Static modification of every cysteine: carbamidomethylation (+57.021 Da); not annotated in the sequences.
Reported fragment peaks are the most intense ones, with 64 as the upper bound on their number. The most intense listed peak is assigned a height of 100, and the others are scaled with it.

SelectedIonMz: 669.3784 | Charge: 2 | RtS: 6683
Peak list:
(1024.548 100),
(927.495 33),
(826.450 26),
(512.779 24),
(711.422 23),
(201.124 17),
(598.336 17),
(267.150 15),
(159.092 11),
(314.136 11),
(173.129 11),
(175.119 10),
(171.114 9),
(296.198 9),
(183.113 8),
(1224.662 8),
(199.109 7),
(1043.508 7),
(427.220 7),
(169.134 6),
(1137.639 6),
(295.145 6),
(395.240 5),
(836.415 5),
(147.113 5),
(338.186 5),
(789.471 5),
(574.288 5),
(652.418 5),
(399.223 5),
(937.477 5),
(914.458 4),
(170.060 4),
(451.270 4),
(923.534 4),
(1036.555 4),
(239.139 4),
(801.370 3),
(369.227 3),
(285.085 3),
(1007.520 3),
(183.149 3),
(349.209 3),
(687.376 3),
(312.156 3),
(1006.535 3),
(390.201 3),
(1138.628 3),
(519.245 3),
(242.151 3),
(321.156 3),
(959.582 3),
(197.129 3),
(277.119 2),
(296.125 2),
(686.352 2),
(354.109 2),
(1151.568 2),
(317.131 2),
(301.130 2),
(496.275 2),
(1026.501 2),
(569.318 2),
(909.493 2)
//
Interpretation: LSLPTDIFIYR, 99%
Modified residues: none
Formula: C64H100N14O17
Monoisotopic mass: 1336.7391 Da
Share of listed intensity explained: 71%
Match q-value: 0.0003
Neutral mass: 1336.742 Da
Order not fixed by the main ion series: none
Fragment assignments:
  171.114 int. PT-CO
  173.129 a2
  175.119 y1
  183.113 b2-H2O
  199.109 int. PT
  201.124 b2
  296.125 int. PTD-H2O
  296.198 b3-H2O
  314.136 int. PTD
  321.156 y2-NH3
  338.186 y2
  399.223 int. SLPT
  427.220 int. LPTD
  451.270 y3
  512.779 y8 2+
  569.318 y9 2+
  574.288 int. PTDIF
  598.336 y4
  687.376 int. PTDIFI
  711.422 y5
  826.450 y6
  909.493 y7-H2O
  927.495 y7
  1006.535 y8-H2O
  1007.520 y8-NH3
  1024.548 y8
  1137.639 y9
  1224.662 y10

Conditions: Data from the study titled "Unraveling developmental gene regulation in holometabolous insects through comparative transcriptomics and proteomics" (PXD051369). The material is from Bombyx mori. Protease for the digest: trypsin. Spectra from Orbitrap Exploris 480, fragmentation method HCD.